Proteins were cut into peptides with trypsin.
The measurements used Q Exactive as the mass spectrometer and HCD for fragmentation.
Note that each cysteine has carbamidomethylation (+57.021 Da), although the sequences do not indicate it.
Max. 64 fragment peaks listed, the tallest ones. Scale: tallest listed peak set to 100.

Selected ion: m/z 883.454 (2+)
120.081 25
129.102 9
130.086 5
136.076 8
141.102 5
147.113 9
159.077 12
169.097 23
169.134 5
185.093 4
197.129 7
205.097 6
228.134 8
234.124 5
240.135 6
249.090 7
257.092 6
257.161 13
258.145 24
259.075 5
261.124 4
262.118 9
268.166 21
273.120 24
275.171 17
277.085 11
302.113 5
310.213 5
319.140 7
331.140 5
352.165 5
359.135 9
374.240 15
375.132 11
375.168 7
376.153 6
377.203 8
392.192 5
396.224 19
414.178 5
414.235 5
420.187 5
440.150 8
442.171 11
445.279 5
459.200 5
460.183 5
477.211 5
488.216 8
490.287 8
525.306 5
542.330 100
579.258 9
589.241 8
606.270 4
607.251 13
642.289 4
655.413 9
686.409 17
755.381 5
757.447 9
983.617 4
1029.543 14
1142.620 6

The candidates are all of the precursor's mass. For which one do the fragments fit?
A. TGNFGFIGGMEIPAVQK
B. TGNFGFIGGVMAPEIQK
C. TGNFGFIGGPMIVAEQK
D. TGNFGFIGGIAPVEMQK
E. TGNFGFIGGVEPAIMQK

A.

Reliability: 0.99
Explained peaks: 120.081 immonium F, 129.102 y1-H2O, 130.086 y1-NH3, 141.102 int(PA-CO), 147.113 y1, 159.077 b2, 169.097 int(PA), 205.097 int(FG), 228.134 int(VQ), 234.124 int(NF-CO), 257.161 y2-H2O, 258.145 y2-NH3, 262.118 int(NF), 268.166 int(PAV), 273.120 b3, 275.171 y2, 319.140 int(GNF), 352.165 int(FGF), 374.240 y3, 375.132 int(GGME), 392.192 a4, 396.224 int(PAVQ), 420.187 b4, 445.279 y4, 459.200 b5-H2O, 460.183 b5-NH3, 477.211 b5, 525.306 y5-NH3, 542.330 y5, 606.270 b6-H2O, 607.251 b6-NH3, 655.413 y6, 1029.543 y10, 1142.620 y11